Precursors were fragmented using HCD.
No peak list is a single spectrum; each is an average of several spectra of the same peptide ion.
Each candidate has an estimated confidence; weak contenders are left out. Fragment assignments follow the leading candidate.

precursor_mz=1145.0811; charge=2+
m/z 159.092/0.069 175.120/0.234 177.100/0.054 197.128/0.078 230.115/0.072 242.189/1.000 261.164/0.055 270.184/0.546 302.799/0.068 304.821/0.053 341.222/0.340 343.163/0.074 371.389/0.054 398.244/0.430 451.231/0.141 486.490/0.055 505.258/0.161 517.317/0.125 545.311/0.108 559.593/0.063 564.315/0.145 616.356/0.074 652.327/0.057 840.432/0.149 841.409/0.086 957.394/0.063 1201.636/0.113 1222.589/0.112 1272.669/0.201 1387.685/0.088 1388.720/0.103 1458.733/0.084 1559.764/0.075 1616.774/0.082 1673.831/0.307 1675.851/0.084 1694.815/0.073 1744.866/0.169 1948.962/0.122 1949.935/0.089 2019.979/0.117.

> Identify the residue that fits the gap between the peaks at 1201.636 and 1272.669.
A residue mass of 71.037, that of alanine (A), matches the observed gap of 71.033.

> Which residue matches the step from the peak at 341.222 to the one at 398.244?
Here the gap is 57.022, a match for glycine (G) with its residue mass of 57.021.

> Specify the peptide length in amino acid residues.
The peptide has 21 residues.

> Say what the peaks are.
175.120 y1
230.115 int. GTA
242.189 a2
261.164 int. LF
270.184 b2
341.222 b3
398.244 b4
451.231 y3
517.317 a5
545.311 b5
564.315 y4
616.356 b6
840.432 y6
1201.636 y9
1272.669 y10
1387.685 y11
1458.733 y12
1559.764 y13
1673.831 y15
1744.866 y16
1948.962 y18
1949.935 y18 M+1
2019.979 y19

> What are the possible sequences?
(cam)-VIAGFAGGTADAFTLFELFER, confident, 99%

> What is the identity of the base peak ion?
The identity of the m/z 242.189 peak is a2: the first 2 residues (VI), charge 1+, minus CO.

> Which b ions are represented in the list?
b2, b3, b4, b5 and b6.

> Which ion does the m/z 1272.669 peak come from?
What appears at m/z 1272.669 is y10, namely the last 10 residues (AFTLFELFER), charge 1+.

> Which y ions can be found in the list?
y1, y3, y4, y6, y9, y10, y11, y12, y13, y15, y16, y18 and y19.